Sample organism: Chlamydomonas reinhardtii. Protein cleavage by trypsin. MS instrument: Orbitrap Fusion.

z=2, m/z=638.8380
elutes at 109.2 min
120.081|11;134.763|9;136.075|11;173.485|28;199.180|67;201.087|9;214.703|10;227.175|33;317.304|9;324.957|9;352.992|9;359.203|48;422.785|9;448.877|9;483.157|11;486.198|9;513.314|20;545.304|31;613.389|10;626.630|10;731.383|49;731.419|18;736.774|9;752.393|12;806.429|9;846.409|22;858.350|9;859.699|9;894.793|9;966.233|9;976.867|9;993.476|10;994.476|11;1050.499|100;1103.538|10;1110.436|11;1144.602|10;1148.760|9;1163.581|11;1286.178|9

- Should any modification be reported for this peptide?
  Modifications to report: none.

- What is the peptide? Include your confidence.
  LLGFDWSVPSR (confidence 0.99)

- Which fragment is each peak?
  m/z 359.20: y3
m/z 545.30: y5
m/z 731.38: y6
m/z 846.41: y7
m/z 993.48: y8
m/z 1050.50: y9
m/z 1163.58: y10
m/z 227.18: b2
m/z 199.18: a2
m/z 120.08: F immonium
m/z 994.48: y8+i

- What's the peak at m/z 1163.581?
  You are looking at y10 at m/z 1163.581, which corresponds to the last 10 residues (LGFDWSVPSR), charge 1+.

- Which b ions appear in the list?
  b2.

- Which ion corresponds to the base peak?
  m/z 1050.499 is due to y9, that is, the last 9 residues (GFDWSVPSR), charge 1+.